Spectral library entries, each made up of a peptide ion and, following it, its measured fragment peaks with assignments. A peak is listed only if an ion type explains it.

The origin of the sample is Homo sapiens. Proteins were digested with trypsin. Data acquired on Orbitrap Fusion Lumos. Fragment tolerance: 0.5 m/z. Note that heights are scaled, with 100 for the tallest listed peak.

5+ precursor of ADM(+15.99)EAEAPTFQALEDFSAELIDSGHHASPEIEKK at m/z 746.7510
[275.1, 44] = y2
[334.1, 100] = b3
[463.0, 29] = b4
[517.2, 34] = y4
[534.0, 46] = b5
[645.1, 40] = b6-H2O
[660.3, 40] = y12++
[663.0, 56] = b6
[734.1, 44] = b7
[774.4, 54] = y14++ or y21-H2O+++
[830.5, 81] = y7
[831.4, 44] = y7 isotope
[895.5, 38] = y16++
[931.3, 45] = y17++
[967.3, 26] = y26+++ or b27+++
[974.8, 52] = y18++
[1038.4, 39] = y9
[1039.3, 29] = y9 isotope
[1169.8, 26] = y21++
Reliability: high, 99%